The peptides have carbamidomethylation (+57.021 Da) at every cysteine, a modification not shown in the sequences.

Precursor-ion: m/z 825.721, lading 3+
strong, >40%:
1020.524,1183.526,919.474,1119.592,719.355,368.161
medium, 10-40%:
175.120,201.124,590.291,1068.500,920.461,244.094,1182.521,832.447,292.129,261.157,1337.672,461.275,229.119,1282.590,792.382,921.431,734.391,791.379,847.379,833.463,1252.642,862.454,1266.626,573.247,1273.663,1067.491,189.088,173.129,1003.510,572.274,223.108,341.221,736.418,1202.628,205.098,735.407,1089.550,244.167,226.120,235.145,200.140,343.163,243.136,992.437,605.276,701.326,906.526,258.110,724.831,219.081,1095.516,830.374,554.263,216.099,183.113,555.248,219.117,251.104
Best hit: TSTSNVEQYQAM[+15.9949]VTSLEESLNK
P(correct): 99%
Runners-up: none in contention
Elemental formula: C102H167N27O42S | Share of listed intensity explained: 36% | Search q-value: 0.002 | Source protein: Nucleoprotein TPR (TPR, P12270) | Protein positions: 957-978 | Organism: Homo sapiens | Neutral mass: 2474.141 Da | Order not shown by the fragments: T1-S2, T3-Q8, Y9-Q10, S19-L20, N21-K22
Fragment ions:
  189.088 b2
  261.157 y2
  343.163 int NVE
  461.275 y4
  572.274 b6-H2O
  573.247 b6-NH3
  719.355 y6
  832.447 y7
  847.379 b8
  919.474 y8
  992.437 b9-H2O
  1003.510 y9-NH3
  1020.524 y9
  1119.592 y10
  1202.628 y11-CH4SO
  1266.626 y11
  1273.663 y12-CH4SO
  1337.672 y12
Probably co-isolated: FGYVDFESAEDLEK (2+, m/z 824.87): b2 205.098, b3 368.161, y7 791.379, y9 1067.491, y10 1182.521

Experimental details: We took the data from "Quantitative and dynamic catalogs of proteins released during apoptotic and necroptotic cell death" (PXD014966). Source organism: Homo sapiens. The sample: time: 7 h; method: label-free. The digesting enzyme was trypsin. Fragmentation | HCD.